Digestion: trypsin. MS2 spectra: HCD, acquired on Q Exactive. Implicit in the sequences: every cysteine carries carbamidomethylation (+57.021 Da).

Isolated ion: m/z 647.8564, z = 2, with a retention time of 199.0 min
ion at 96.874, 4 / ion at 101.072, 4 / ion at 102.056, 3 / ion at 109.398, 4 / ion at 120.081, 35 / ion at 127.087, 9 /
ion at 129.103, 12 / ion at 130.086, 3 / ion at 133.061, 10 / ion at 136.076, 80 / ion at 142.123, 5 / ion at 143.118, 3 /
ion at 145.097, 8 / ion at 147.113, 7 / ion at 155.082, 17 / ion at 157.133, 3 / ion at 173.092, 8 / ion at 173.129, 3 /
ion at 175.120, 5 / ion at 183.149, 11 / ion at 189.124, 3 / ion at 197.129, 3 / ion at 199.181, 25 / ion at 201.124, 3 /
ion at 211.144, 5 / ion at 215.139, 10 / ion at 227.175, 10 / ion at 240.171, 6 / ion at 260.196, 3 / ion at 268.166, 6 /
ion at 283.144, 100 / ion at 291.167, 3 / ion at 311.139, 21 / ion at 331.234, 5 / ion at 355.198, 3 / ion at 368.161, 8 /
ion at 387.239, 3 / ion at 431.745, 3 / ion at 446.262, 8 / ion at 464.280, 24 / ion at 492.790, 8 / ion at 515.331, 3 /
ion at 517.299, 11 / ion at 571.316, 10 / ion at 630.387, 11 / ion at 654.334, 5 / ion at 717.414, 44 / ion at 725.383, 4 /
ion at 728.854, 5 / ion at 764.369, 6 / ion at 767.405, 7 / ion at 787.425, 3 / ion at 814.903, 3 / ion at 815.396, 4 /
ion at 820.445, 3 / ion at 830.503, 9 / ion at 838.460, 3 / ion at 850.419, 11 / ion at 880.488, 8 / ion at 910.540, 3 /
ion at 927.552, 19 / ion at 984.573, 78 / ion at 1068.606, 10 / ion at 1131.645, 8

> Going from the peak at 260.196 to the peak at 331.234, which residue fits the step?
The spacing comes out at 71.038. That corresponds to alanine (A), residue mass 71.037.

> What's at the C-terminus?
Lysine, K.

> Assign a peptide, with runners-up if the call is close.
  YFGPISLADALK | secure

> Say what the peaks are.
imm(F) at 120.081 | internal GP-28 at 127.087 | y(1)-18 at 129.103 | y(1)-17 at 130.086 | imm(Y) at 136.076 | y(1) at 147.113 | internal GP at 155.082 | internal IS-28 at 173.129 | internal PI-28 at 183.149 | internal IS at 201.124 | internal PI at 211.144 | y(2) at 260.196 | internal GPI at 268.166 | a(2) at 283.144 | b(2) at 311.139 | y(3) at 331.234 | internal GPIS at 355.198 | b(3) at 368.161 | y(4) at 446.262 | y(9)^2 at 464.280 | y(10)^2 at 492.790 | y(5) at 517.299 | y(6) at 630.387 | y(7) at 717.414 | y(8) at 830.503 | y(9) at 927.552 | y(10) at 984.573 | y(11) at 1131.645

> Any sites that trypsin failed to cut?
None present.

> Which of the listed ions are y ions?
y1, y2, y3, y4, y5, y6, y7, y8, y9, y10 and y11.

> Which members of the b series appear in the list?
b2 and b3.

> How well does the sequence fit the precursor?
The mass error is +1.0 ppm, as the calculated m/z is 647.8557.